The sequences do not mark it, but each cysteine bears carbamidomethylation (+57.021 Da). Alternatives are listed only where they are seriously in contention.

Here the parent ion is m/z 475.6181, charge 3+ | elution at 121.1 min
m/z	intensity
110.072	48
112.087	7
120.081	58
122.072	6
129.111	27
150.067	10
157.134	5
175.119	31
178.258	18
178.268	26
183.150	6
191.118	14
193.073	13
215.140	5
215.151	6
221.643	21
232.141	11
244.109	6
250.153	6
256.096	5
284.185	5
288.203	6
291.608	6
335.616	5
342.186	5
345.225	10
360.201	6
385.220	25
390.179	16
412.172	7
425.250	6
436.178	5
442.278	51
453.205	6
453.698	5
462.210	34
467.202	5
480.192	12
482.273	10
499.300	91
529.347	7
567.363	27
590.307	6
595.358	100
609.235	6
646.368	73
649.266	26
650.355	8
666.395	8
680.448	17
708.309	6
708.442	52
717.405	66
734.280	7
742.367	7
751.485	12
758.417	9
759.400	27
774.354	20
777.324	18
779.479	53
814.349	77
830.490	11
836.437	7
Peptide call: ERVPIIAFGPGIR 98%
Modified residues: none; Molecular formula: C66H109N19O16; Cleavages seen: 10 of 12; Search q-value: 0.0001; Protein match: Phosphopentomutase (deoB, Q2KDR4); Position in protein: 361-373; Species: Rhizobium etli; Neutral mass: 1423.832 Da; Stretches of unproven order: E1-V3
Fragment annotation: 112.087 is imm R-NH3; 120.081 is imm F; 175.119 is y_1+; 221.643 is y_4++; 250.153 is y_5++; 288.203 is y_2+; 345.225 is y_3+; 385.220 is b_3+; 425.250 is y_4-NH3+; 442.278 is y_4+; 482.273 is b_4+; 499.300 is y_5+; 567.363 is a_5+; 595.358 is b_5+; 646.368 is y_6+; 680.448 is a_6+; 708.442 is b_6+; 717.405 is y_7+; 751.485 is a_7+; 779.479 is b_7+; 830.490 is y_8+

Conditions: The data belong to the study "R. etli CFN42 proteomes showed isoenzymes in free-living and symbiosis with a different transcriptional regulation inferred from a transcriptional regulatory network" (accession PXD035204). Derived from Rhizobium etli CFN 42. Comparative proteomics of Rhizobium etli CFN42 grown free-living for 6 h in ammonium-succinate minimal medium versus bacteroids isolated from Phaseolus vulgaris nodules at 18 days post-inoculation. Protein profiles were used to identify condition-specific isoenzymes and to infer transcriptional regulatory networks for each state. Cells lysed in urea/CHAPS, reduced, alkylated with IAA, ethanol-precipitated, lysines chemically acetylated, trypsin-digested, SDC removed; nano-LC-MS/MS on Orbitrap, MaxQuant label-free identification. Experimental condition: strain: CFN42; material: free-living cells; setting: free-living culture; time: 6 h growth; medium: minimal medium with ammonium chloride and succinate. For digestion, trypsin was used. Acquisition details: instrument LTQ, fragmentation HCD.